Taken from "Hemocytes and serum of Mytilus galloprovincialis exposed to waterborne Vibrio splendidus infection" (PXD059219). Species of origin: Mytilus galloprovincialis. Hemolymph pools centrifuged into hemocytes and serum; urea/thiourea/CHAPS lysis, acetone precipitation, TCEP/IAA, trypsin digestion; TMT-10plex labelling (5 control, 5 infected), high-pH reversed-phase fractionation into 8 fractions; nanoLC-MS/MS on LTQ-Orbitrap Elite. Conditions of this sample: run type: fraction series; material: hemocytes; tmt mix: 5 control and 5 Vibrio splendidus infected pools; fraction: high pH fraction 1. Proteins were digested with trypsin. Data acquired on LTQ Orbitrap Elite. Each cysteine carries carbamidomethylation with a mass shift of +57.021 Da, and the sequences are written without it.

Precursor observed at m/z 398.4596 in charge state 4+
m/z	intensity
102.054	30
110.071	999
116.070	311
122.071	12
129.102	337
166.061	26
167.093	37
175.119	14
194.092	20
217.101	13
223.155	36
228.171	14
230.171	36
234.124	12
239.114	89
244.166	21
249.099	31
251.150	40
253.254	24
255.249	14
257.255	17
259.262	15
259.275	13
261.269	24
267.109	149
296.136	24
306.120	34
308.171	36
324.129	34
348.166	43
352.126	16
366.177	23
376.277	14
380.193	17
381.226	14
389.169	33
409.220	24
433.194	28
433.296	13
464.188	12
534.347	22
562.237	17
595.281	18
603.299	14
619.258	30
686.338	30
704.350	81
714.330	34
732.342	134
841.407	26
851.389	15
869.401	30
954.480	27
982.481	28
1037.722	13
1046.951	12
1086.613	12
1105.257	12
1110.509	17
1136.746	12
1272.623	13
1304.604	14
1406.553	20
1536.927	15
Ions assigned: 116.07 [y1 +P], 244.17 [y2 +K], 267.11 [b2 +HE], 324.13 [b3 +G], 562.24 [b5 +HT], 619.26 [b6 +G], 732.34 [b7 +L], 869.40 [b8 +H], 982.48 [b9 +I], 249.10 [b2-H2O], 306.12 [b3-H2O], 714.33 [b7-H2O], 851.39 [b8-H2O], 239.11 [a2], 296.14 [a3], 704.35 [a7], 841.41 [a8], 223.16 [internal LH-CO], 228.17 [internal VK], 251.15 [internal LH], 308.17 [internal GLH], 348.17 [internal HEV-H2O], 366.18 [internal HEV], 380.19 [internal IHE], 409.22 [internal HTGL], 102.05 [Imm-E], 110.07 [Imm-H]
Top candidate: HEGHTGLHIHEVKP
Confidence: secure, 99%
Elemental formula: C70H107N23O20
Calculated monoisotopic mass: 1589.8063 Da
Error: +1.9 ppm
Backbone bonds with an ion: 9 of 13
Observed mass: 1589.809 Da
Residues the ladder does not order: H1-E2, H4-T5, H10-V12